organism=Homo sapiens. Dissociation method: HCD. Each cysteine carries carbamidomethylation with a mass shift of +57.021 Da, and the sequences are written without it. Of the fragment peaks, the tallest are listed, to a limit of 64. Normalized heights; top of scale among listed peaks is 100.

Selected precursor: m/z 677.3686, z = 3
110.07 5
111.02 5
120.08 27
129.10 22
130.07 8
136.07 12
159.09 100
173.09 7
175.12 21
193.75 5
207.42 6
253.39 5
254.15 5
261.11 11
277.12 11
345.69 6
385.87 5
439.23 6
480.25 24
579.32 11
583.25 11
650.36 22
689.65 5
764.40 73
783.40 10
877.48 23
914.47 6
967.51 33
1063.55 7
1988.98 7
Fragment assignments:
175.12: y1
480.25: y4
579.32: y5
650.36: y6
764.40: y7
877.48: y8
1063.55: y9
173.09: b2
783.40: b8
967.51: b10
254.15: GPV internal
120.08: immonium F
159.09: immonium W
Ranked matches:
  ATDNKGPVLAWINAVSAFR 99%
PTMs: none | Formula: C92H144N26O26 | Error: +4.7 ppm | Bond coverage: 9 of 18 | Protein match: Beta-Ala-His dipeptidase (CNDP1, Q96KN2) | Protein's organism: Homo sapiens | Neutral mass: 2029.084 Da